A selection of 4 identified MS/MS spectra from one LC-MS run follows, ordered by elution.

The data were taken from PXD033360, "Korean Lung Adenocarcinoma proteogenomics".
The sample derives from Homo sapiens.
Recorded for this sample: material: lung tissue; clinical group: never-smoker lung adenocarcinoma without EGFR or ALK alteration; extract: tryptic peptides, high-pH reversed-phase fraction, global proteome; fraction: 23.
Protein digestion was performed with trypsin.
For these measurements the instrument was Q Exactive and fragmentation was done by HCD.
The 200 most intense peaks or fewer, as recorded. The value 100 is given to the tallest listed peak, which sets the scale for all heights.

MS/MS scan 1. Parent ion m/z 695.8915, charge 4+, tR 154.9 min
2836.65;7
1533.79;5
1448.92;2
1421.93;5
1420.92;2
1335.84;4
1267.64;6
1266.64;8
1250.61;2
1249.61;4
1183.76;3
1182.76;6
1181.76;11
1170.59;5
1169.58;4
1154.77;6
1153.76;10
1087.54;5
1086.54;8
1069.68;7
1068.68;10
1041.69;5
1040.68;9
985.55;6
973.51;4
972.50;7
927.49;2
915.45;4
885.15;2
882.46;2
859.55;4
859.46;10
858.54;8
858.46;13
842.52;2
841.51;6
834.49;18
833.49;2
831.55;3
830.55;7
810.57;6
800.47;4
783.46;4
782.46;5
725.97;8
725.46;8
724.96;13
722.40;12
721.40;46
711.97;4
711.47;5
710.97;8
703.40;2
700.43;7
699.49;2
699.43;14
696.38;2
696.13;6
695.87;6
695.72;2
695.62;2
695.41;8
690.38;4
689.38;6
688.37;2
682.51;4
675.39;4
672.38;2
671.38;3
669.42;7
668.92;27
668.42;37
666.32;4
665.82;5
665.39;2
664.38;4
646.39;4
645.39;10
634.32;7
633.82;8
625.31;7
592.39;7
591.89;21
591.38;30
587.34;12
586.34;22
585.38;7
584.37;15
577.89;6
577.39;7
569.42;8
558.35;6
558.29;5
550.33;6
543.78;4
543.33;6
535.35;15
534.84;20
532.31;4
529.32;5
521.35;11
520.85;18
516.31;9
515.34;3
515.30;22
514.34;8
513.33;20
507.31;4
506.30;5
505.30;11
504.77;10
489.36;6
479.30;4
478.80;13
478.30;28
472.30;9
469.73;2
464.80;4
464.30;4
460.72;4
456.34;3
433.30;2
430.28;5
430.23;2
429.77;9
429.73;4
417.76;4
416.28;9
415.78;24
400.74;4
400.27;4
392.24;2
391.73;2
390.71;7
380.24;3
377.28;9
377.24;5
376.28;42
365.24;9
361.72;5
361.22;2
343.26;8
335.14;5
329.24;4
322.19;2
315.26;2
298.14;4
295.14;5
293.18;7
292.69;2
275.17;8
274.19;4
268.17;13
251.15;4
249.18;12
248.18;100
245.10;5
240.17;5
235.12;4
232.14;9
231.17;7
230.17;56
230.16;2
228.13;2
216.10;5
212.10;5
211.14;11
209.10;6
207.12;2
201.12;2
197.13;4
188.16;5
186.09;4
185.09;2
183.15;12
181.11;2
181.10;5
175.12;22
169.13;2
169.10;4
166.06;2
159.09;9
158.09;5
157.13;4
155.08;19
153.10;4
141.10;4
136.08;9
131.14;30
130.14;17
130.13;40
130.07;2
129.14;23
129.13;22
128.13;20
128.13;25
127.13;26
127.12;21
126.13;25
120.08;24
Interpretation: (tmt)-YRIPVPILPGLPM(ox)NNHGNYIVR as its M+2 isotope 95%; (tmt)-YRIPVPILPGLP(ox)MNNHGNYIVR as its M+2 isotope 5%
The peaks do not settle the modification site.
Source protein: Electron transfer flavoprotein-ubiquinone oxidoreductase, mitochondrial (ETFDH, Q16134); Species: Homo sapiens; Order taken from the database: Y1-R2, I3-P4, P9-G10, P12-M13, Y19-I20
Peak annotations for the leading candidate: 175.12 = y1, 274.19 = y2, 550.33 = y4, 664.38 = y5, 721.40 = y6, 858.46 = y7, 429.73 = y7++, 972.50 = y8, 1086.54 = y9, 543.78 = y9++, 665.82 = y11++, 275.17 = b2++, 380.24 = b4++, 858.54 = b5, 429.77 = b5++, 478.30 = b6++, 1068.68 = b7, 534.84 = b7++, 1181.76 = b8, 591.38 = b8++, 1335.84 = b10, 668.42 = b10++, 1448.92 = b11, 724.96 = b11++, 158.09 = y1-NH3, 1169.58 = y10-CH4SO, 1266.64 = y11-CH4SO, 633.82 = y11-CH4SO++, 1533.79 = y14-CH4SO, 532.31 = b2-NH3, 645.39 = b3-NH3, 841.51 = b5-NH3, 365.24 = a1, 830.55 = a5, 1040.68 = a7, 1153.76 = a8, 1420.92 = a11, 268.17 = LPG internal, 335.14 = GNY internal, 136.08 = immonium Y, 230.17 = cleaved tag, 126.13 = reporter ion, 127.12 = reporter ion, 127.13 = reporter ion, 128.13 = reporter ion, 128.13 = reporter ion, 129.13 = reporter ion, 129.14 = reporter ion, 130.13 = reporter ion, 130.14 = reporter ion, 131.14 = reporter ion, 231.17 = cleaved tag 13C, 430.23 = y7++ 13C, 430.28 = b5++ 13C, 478.80 = b6++ 13C, 479.30 = b6++ 13C2, 535.35 = b7++ 13C, 591.89 = b8++ 13C, 592.39 = b8++ 13C2, 634.32 = y11-CH4SO++ 13C, 646.39 = b3-NH3 13C, 665.39 = y5 13C, 666.32 = y11++ 13C, 668.92 = b10++ 13C, 669.42 = b10++ 13C2, 722.40 = y6 13C, 725.46 = b11++ 13C, 725.97 = b11++ 13C2, 831.55 = a5 13C, 842.52 = b5-NH3 13C, 859.46 = y7 13C, 859.55 = b5 13C, 973.51 = y8 13C, 1041.69 = a7 13C, 1069.68 = b7 13C, 1087.54 = y9 13C, 1154.77 = a8 13C, 1170.59 = y10-CH4SO 13C, 1182.76 = b8 13C, 1183.76 = b8 13C2, 1267.64 = y11-CH4SO 13C, 1421.93 = a11 13C

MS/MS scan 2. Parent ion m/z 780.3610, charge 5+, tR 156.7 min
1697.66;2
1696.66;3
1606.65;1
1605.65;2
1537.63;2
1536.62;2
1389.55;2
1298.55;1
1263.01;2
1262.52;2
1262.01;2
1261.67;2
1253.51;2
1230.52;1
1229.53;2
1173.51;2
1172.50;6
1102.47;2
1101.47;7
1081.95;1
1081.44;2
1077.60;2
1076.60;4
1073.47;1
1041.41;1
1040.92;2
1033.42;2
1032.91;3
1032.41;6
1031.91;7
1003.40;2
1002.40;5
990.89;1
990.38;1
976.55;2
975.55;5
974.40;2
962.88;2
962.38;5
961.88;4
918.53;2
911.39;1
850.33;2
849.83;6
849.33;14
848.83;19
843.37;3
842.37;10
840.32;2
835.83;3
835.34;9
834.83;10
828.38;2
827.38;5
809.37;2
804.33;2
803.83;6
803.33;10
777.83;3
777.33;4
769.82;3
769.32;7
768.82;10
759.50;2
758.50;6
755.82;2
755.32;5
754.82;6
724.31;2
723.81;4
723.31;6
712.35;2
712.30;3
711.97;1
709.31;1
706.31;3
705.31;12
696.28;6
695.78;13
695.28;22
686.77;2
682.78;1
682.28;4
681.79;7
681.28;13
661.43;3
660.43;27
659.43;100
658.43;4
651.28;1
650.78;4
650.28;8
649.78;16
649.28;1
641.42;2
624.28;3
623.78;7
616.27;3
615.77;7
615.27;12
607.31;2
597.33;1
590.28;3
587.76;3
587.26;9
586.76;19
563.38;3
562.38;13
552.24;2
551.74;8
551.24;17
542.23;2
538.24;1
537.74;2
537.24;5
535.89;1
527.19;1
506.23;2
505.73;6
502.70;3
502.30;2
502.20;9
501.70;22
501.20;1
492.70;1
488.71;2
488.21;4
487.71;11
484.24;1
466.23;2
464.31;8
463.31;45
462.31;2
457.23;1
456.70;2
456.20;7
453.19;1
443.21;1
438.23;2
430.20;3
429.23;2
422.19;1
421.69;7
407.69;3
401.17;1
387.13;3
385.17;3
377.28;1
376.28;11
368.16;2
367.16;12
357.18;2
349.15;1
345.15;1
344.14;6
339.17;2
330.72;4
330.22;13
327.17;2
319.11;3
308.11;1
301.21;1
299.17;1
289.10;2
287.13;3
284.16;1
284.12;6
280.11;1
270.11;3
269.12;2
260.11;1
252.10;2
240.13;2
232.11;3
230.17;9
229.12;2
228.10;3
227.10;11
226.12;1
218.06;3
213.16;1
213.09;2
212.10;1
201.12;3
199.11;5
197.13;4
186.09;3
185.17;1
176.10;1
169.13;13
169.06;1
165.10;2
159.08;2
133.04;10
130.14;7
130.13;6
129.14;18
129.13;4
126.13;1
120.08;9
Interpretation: (tmt)-AC(cam)EDHC(cam)VAGC(cam)FC(cam)PEGTVLDDIGQTGC(cam)VPVSK(tmt) as its M+1 isotope 99%
Source protein: Mucin-5AC (MUC5AC, P98088); Species: Homo sapiens; Order taken from the database: C2-E3, P13-E14, V17-I21, G22-Q23
Peak annotations: 376.28 = y1, 463.31 = y2, 562.38 = y3, 659.43 = y4, 330.22 = y4++, 758.50 = y5, 918.53 = y6, 975.55 = y7, 1076.60 = y8, 1261.67 = y10, 301.21 = b1, 590.28 = b3, 705.31 = b4, 842.37 = b5, 421.69 = b5++, 1002.40 = b6, 501.70 = b6++, 1101.47 = b7, 551.24 = b7++, 1172.50 = b8, 586.76 = b8++, 1229.53 = b9, 615.27 = b9++, 1389.55 = b10, 695.28 = b10++, 1536.62 = b11, 768.82 = b11++, 1696.66 = b12, 848.83 = b12++, 961.88 = b14++, 990.38 = b15++, 1040.92 = b16++, 641.42 = y4-H2O, 492.70 = b6-H2O++, 542.23 = b7-H2O++, 1031.91 = b16-H2O++, 1081.44 = b17-H2O++, 974.40 = a6, 1073.47 = a7, 159.08 = GT internal, 169.13 = VP-CO internal, 185.17 = VL-CO internal, 186.09 = GQ internal, 197.13 = VP internal, 199.11 = PE-CO internal, 201.12 = TV internal, 213.16 = VL internal, 218.06 = GC(cam) internal, 227.10 = PE internal, 229.12 = LD internal, 232.11 = C(cam)V-CO internal, 260.11 = C(cam)V internal, 269.12 = GQT-H2O internal, 280.11 = C(cam)F-CO internal, 284.12 = PEG internal, 284.16 = PVS internal, 287.13 = GQT internal, 289.10 = AGC(cam) internal, 299.17 = IGQ internal, 308.11 = C(cam)F internal, 319.11 = TGC(cam) internal, 344.14 = LDD internal, 385.17 = PEGT internal, 387.13 = C(cam)PE internal, 401.17 = DDIG internal, 429.23 = TVLD internal, 443.21 = VLDD internal, 457.23 = LDDI internal, 484.24 = PEGTV internal, 597.33 = PEGTVL internal, 120.08 = immonium F, 133.04 = immonium C(cam), 230.17 = cleaved tag, 126.13 = reporter ion, 129.13 = reporter ion, 129.14 = reporter ion, 130.13 = reporter ion, 130.14 = reporter ion, 330.72 = y4++ 13C, 345.15 = LDD internal 13C, 377.28 = y1 13C, 422.19 = b5++ 13C, 464.31 = y2 13C, 502.20 = b6++ 13C, 502.70 = b6++ 13C2, 551.74 = b7++ 13C, 552.24 = b7++ 13C2, 563.38 = y3 13C, 587.26 = b8++ 13C, 587.76 = b8++ 13C2, 615.77 = b9++ 13C, 616.27 = b9++ 13C2, 660.43 = y4 13C, 661.43 = y4 13C2, 695.78 = b10++ 13C, 696.28 = b10++ 13C2, 706.31 = b4 13C, 759.50 = y5 13C, 769.32 = b11++ 13C, 769.82 = b11++ 13C2, 843.37 = b5 13C, 849.33 = b12++ 13C, 849.83 = b12++ 13C2, 850.33 = b12++ 13C3, 962.38 = b14++ 13C, 962.88 = b14++ 13C2, 976.55 = y7 13C, 990.89 = b15++ 13C, 1003.40 = b6 13C, 1032.41 = b16-H2O++ 13C, 1032.91 = b16-H2O++ 13C2, 1033.42 = b16-H2O++ 13C3, 1041.41 = b16++ 13C, 1077.60 = y8 13C, 1081.95 = b17-H2O++ 13C, 1102.47 = b7 13C, 1173.51 = b8 13C, 1230.52 = b9 13C, 1537.63 = b11 13C, 1697.66 = b12 13C

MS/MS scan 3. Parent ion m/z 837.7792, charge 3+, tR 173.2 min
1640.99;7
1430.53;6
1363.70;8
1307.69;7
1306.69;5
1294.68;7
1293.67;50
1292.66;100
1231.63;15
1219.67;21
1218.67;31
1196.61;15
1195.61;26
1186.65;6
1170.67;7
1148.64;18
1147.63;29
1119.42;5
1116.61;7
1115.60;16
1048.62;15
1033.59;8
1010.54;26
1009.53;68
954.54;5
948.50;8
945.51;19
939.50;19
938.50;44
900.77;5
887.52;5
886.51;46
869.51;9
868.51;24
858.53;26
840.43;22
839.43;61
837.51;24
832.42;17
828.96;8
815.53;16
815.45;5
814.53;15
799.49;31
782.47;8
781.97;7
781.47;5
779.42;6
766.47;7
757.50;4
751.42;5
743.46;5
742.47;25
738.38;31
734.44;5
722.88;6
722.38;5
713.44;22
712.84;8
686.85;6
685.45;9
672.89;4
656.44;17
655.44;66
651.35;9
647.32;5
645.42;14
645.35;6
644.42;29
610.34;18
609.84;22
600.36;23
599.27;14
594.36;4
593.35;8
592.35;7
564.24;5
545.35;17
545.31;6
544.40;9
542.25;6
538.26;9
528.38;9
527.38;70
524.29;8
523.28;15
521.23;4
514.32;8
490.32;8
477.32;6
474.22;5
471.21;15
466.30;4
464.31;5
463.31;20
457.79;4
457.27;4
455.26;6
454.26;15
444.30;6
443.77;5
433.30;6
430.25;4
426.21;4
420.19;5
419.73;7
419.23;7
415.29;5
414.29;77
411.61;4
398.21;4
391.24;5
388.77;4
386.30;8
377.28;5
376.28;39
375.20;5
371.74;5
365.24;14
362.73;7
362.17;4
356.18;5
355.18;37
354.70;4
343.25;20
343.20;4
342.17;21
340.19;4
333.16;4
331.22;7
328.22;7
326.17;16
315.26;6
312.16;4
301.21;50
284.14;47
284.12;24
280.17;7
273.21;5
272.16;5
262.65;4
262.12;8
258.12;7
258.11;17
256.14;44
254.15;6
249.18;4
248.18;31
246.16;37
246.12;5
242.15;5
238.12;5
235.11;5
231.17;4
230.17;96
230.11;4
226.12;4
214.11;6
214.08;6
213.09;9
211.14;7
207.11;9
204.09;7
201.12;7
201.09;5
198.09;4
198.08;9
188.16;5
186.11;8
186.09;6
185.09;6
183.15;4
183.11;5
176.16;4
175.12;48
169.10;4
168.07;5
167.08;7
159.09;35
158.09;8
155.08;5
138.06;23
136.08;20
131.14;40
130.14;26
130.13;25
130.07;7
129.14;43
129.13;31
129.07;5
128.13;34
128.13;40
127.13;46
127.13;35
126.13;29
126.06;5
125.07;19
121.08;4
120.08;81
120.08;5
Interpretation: (tmt)-AILQSGSFNAPWAVTSLYEAR as its M+1 isotope 99%
Source protein: Cholinesterase (BCHE, P06276); Species: Homo sapiens; Order taken from the database: none
Peak annotations: 175.12 = y1, 246.16 = y2, 375.20 = y3, 538.26 = y4, 651.35 = y5, 738.38 = y6, 839.43 = y7, 938.50 = y8, 1009.53 = y9, 1195.61 = y10, 1292.66 = y11, 1363.70 = y12, 301.21 = b1, 414.29 = b2, 527.38 = b3, 655.44 = b4, 742.47 = b5, 799.49 = b6, 886.51 = b7, 1033.59 = b8, 1147.63 = b9, 1218.67 = b10, 158.09 = y1-NH3, 521.23 = y4-NH3, 868.51 = b7-H2O, 273.21 = a1, 386.30 = a2, 858.53 = a7, 169.10 = AP internal, 183.11 = VT-H2O internal, 186.09 = NA internal, 201.09 = EA internal, 201.12 = VT internal, 207.11 = SF-CO internal, 235.11 = SF internal, 242.15 = LQ internal, 254.15 = AVT-H2O internal, 256.14 = PW-CO internal, 258.12 = WA internal, 262.12 = FN internal, 272.16 = AVT internal, 284.14 = PW internal, 333.16 = FNA internal, 355.18 = APW internal, 420.19 = SFNA internal, 426.21 = APWA internal, 120.08 = immonium F, 136.08 = immonium Y, 159.09 = immonium W, 230.17 = cleaved tag, 126.13 = reporter ion, 127.13 = reporter ion, 127.13 = reporter ion, 128.13 = reporter ion, 128.13 = reporter ion, 129.13 = reporter ion, 129.14 = reporter ion, 130.13 = reporter ion, 130.14 = reporter ion, 131.14 = reporter ion, 121.08 = immonium F 13C, 231.17 = cleaved tag 13C, 356.18 = APW internal 13C, 415.29 = b2 13C, 528.38 = b3 13C, 656.44 = b4 13C, 743.46 = b5 13C, 840.43 = y7 13C, 869.51 = b7-H2O 13C, 887.52 = b7 13C, 939.50 = y8 13C, 1010.54 = y9 13C, 1148.64 = b9 13C, 1196.61 = y10 13C, 1219.67 = b10 13C, 1293.67 = y11 13C, 1294.68 = y11 13C2

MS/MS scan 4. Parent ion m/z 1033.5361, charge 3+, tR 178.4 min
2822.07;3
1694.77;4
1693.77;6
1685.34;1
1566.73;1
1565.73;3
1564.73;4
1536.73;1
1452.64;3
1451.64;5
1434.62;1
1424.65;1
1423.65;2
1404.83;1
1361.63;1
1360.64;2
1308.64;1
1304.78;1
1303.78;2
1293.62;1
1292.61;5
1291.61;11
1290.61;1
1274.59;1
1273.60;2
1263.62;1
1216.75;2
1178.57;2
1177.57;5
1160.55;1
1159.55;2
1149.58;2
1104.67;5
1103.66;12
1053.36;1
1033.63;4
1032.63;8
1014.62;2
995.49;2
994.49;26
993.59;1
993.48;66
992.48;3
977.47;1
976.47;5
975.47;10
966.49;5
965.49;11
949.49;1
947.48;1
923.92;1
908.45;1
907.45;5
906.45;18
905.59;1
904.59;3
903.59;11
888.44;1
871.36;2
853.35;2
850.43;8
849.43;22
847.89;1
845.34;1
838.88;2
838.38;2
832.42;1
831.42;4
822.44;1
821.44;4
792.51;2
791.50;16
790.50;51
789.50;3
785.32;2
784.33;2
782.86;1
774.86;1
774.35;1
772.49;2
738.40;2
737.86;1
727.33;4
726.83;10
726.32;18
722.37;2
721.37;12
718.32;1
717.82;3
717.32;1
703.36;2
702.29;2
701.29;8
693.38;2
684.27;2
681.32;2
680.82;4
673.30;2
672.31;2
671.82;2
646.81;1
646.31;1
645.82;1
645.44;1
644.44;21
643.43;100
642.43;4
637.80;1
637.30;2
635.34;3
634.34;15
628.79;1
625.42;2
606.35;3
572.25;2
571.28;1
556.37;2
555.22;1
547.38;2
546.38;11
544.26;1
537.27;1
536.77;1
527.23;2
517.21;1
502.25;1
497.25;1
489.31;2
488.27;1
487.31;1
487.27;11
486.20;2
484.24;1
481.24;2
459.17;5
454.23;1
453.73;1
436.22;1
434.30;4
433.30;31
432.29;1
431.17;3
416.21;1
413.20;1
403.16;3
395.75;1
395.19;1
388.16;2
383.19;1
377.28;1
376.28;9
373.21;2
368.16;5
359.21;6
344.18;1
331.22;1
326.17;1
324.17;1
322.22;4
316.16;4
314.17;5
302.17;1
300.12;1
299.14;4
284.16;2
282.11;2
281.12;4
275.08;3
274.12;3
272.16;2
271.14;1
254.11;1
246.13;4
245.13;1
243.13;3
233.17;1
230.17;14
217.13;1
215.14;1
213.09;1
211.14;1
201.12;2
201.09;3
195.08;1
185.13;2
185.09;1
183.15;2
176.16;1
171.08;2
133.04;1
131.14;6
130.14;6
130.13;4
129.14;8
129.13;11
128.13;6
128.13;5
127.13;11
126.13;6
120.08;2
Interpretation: (tmt)-EQFSQGSPSNC(cam)LETSLAEIFPLGK(tmt) as its M+1 isotope 99%
Source protein: Fructose-2,6-bisphosphatase TIGAR (TIGAR, Q9NQ88); Species: Homo sapiens; Order taken from the database: P8-S9, A17-E18
Peak annotations: 376.28 = y1, 433.30 = y2, 546.38 = y3, 643.43 = y4, 322.22 = y4++, 790.50 = y5, 395.75 = y5++, 903.59 = y6, 1103.66 = y8, 1216.75 = y9, 1303.78 = y10, 1404.83 = y11, 359.21 = b1, 487.27 = b2, 634.34 = b3, 721.37 = b4, 849.43 = b5, 906.45 = b6, 993.48 = b7, 1177.57 = b9, 1291.61 = b10, 1451.64 = b11, 1564.73 = b12, 1693.77 = b13, 625.42 = y4-H2O, 1014.62 = y7-H2O, 703.36 = b4-H2O, 831.42 = b5-H2O, 888.44 = b6-H2O, 975.47 = b7-H2O, 1159.55 = b9-H2O, 1273.60 = b10-H2O, 1274.59 = b10-NH3, 1434.62 = b11-NH3, 331.22 = a1, 606.35 = a3, 693.38 = a4, 821.44 = a5, 965.49 = a7, 1149.58 = a9, 1263.62 = a10, 1423.65 = a11, 1536.73 = a12, 183.15 = PL-CO internal, 185.09 = SP internal, 185.13 = LA internal, 201.09 = AE internal, 201.12 = SL internal, 211.14 = PL internal, 215.14 = LE-CO internal, 217.13 = FP-CO internal, 243.13 = LE internal, 245.13 = FP internal, 246.13 = C(cam)L-CO internal, 272.16 = SLA internal, 274.12 = C(cam)L internal, 275.08 = NC(cam) internal, 281.12 = PSN-H2O internal, 284.16 = TSL-H2O internal, 299.14 = PSN internal, 302.17 = TSL internal, 314.17 = LAE internal, 326.17 = LET-H2O internal, 344.18 = LET internal, 373.21 = TSLA internal, 388.16 = NC(cam)L internal, 403.16 = C(cam)LE internal, 459.17 = PSNC(cam) internal, 517.21 = NC(cam)LE internal, 572.25 = PSNC(cam)L internal, 701.29 = PSNC(cam)LE internal, 120.08 = immonium F, 133.04 = immonium C(cam), 230.17 = cleaved tag, 126.13 = reporter ion, 127.13 = reporter ion, 128.13 = reporter ion, 128.13 = reporter ion, 129.13 = reporter ion, 129.14 = reporter ion, 130.13 = reporter ion, 130.14 = reporter ion, 131.14 = reporter ion, 377.28 = y1 13C, 434.30 = y2 13C, 488.27 = b2 13C, 547.38 = y3 13C, 635.34 = b3 13C, 644.44 = y4 13C, 645.44 = y4 13C2, 702.29 = PSNC(cam)LE internal 13C, 722.37 = b4 13C, 791.50 = y5 13C, 792.51 = y5 13C2, 822.44 = a5 13C, 832.42 = b5-H2O 13C, 850.43 = b5 13C, 904.59 = y6 13C, 905.59 = y6 13C2, 907.45 = b6 13C, 908.45 = b6 13C2, 966.49 = a7 13C, 976.47 = b7-H2O 13C, 977.47 = b7-H2O 13C2, 994.49 = b7 13C, 995.49 = b7 13C2, 1104.67 = y8 13C, 1160.55 = b9-H2O 13C, 1178.57 = b9 13C, 1292.61 = b10 13C, 1293.62 = b10 13C2, 1304.78 = y10 13C, 1424.65 = a11 13C, 1452.64 = b11 13C, 1565.73 = b12 13C, 1566.73 = b12 13C2, 1694.77 = b13 13C